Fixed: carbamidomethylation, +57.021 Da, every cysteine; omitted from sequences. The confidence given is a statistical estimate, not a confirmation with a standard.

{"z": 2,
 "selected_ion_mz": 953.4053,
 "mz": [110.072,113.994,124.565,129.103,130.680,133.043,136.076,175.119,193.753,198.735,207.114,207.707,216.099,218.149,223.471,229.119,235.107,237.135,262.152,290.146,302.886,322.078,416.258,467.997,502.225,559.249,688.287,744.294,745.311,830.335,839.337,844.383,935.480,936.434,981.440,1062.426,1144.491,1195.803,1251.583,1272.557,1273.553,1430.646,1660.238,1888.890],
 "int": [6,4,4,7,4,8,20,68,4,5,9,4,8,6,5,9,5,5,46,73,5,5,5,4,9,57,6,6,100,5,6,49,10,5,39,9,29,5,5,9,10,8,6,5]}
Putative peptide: IDSCGTGAYHVGEGPDDR, probability 99%
PTMs: only the fixed ones
Elemental formula: C77H116N24O31S
Calculated mass: 1904.7959 Da
Intensity explained: 79%
From protein: Phosphotyrosine protein phosphatase (NCU09841, Q7S0H0)
Measured neutral mass: 1904.796 Da
Residues whose order the peaks leave open: I1-D2, S3-C4, G5-T6, G7-A8, P15-D16
Ions assigned:
| m/z | ion |
|---|---|
| 175.12 | y1 |
| 290.15 | y2 |
| 502.23 | y4 |
| 559.25 | y5 |
| 688.29 | y6 |
| 745.31 | y7 |
| 844.38 | y8 |
| 981.44 | y9 |
| 1144.49 | y10 |
| 1272.56 | y12 |
| 1430.65 | y14 |
| 839.34 | y16^2 |
| 229.12 | b2 |
| 1062.43 | b10 |
| 830.34 | y16-H2O^2 |
| 744.29 | b8-H2O |
| 207.11 | AY-CO internal |
| 216.10 | GTG internal |
| 235.11 | AY internal |
| 237.14 | HV internal |
| 110.07 | imm. H |
| 133.04 | imm. C(cam) |
| 136.08 | imm. Y |
| 1273.55 | y12 M+1 |

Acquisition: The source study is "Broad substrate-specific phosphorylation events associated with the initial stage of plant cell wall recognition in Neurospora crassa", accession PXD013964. Origin (species): Neurospora crassa. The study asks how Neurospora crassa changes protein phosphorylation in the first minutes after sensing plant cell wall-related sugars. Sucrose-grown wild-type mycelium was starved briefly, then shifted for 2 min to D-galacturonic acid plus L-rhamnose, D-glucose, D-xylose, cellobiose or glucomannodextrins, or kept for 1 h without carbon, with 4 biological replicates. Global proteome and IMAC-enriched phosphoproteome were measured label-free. Recorded for this sample: strain: FGSC 2489; genotype: wild type; medium: Vogel's salts, pre-grown on 2% sucrose; treatment: D-galacturonic acid + L-rhamnose; dose: 1 mM each; time: 2 minute. Proteolysis was carried out with trypsin. Tandem mass spectra were obtained on Q Exactive.